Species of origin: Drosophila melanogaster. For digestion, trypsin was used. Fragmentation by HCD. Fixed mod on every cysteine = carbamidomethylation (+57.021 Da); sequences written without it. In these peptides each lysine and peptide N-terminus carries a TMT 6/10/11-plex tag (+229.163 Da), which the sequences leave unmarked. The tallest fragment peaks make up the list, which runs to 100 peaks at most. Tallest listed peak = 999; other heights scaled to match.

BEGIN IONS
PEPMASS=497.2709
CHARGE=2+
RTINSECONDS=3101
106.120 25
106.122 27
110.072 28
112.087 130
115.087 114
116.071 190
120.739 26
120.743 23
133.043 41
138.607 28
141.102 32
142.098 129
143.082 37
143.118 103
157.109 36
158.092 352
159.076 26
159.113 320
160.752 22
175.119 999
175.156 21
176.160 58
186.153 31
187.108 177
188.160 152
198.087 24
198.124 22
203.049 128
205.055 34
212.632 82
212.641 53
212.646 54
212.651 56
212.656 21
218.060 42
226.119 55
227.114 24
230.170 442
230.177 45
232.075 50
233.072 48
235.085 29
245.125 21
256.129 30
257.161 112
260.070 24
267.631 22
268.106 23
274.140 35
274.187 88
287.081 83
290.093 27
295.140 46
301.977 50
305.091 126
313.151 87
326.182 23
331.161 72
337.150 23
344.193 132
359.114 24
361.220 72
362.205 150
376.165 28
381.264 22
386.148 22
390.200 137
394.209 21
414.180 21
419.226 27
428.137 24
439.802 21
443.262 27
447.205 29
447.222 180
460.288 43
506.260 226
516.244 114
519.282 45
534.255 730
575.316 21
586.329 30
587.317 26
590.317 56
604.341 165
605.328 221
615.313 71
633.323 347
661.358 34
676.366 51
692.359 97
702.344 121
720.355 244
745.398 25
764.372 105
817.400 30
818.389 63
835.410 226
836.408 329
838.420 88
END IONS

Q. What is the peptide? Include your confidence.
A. CGSVSVR
How sure: 0.99

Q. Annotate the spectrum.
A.
Imm-R-NH3 112.087
Imm-C(cam) 133.043
y1-H2O 157.109
y1-NH3 158.092
int(SV-CO) 159.113
y1 175.119
int(SV) 187.108
cleaved tag 230.170
int(SVS-H2O) 256.129
y2-NH3 257.161
int(SVS) 274.140
y2 274.187
int(GSVS) 331.161
y3-NH3 344.193
y3 361.220
a1 362.205
b1 390.200
a2 419.226
y4-NH3 443.262
b2 447.222
y4 460.288
a3 506.260
b3-H2O 516.244
b3 534.255
y6-H2O 586.329
y6-NH3 587.317
y6 604.341
a4 605.328
b4-H2O 615.313
b4 633.323
a5 692.359
b5-H2O 702.344
b5 720.355